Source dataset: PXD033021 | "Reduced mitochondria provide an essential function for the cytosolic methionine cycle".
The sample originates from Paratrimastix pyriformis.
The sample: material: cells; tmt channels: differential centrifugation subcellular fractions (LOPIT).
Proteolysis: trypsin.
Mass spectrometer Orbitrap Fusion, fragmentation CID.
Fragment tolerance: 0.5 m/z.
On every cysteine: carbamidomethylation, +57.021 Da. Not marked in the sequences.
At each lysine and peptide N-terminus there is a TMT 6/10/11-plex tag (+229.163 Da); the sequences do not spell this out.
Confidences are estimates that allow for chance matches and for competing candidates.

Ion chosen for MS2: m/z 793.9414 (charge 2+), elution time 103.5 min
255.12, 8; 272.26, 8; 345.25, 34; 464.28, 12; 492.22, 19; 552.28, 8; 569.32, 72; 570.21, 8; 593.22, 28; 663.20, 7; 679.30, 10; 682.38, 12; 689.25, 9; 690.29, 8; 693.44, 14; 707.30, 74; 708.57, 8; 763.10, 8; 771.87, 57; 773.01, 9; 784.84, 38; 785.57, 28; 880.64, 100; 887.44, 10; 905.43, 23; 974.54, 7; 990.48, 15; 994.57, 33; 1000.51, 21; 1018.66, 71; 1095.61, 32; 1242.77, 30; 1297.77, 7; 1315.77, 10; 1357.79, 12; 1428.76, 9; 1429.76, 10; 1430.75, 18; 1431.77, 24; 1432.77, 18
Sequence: DFTNPTLPTVPR
Estimated probability: 0.99
Also possible: n/a
Modifications: only the fixed ones | Molecular formula: C69[13C]4H116N17[15N]O21 | Calculated mass: 1585.8667 Da | Share of listed intensity explained: 74% | Backbone bonds with an ion: 7 of 11 | Protein: Polypyrimidine tract-binding protein 3 (PAPYR_3350, A0ABQ8USK8) | Location: 212-223 | Species: Paratrimastix pyriformis | Residues whose order the peaks leave open: P5-T6, P8-V10, P11-R12
What each peak is:
255.12 y2-17
272.26 y2
345.25 b1
464.28 a2
492.22 b2
552.28 y5-17
569.32 y5
570.21 y5 isotope
593.22 b3
679.30 a4
682.38 y6
689.25 b4-18
707.30 b4
784.84 precursor-18(2+)
880.64 y8
887.44 b6-18
905.43 b6
990.48 a7
994.57 y9
1000.51 b7-18
1018.66 b7
1095.61 y10
1242.77 y11
1297.77 b10-18
1315.77 b10